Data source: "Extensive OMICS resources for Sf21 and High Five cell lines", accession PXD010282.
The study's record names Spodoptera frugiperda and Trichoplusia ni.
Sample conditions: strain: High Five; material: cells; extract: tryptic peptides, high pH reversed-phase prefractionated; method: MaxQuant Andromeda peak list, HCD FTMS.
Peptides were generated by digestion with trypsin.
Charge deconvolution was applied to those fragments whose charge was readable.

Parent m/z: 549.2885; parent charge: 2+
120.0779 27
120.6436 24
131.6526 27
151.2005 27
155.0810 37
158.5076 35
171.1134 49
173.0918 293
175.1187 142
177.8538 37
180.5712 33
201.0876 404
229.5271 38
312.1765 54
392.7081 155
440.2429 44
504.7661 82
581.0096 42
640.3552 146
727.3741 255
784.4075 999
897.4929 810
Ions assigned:
m/z 171.1134: int. LG
m/z 173.0918: a2+
m/z 175.1187: y1+
m/z 201.0876: b2+
m/z 312.1765: y2+
m/z 392.7081: y7++
m/z 440.2429: y8-H2O++
m/z 504.7661: y9-H2O++
m/z 640.3552: y5+
m/z 784.4075: y7+
m/z 897.4929: y8+
Likeliest peptide: AELGSSQLHR
Match confidence: confident, 99%
Molecular formula: C45H76N16O16 | Precursor mass error: -0.1 ppm | Share of listed intensity explained: 85% | Protein: serine C-palmitoyltransferase (LOC113497126, A0A7E5VVL0) | Protein's organism: Trichoplusia ni | Residues the ladder does not order: A1-E2, G4-S5, S6-L8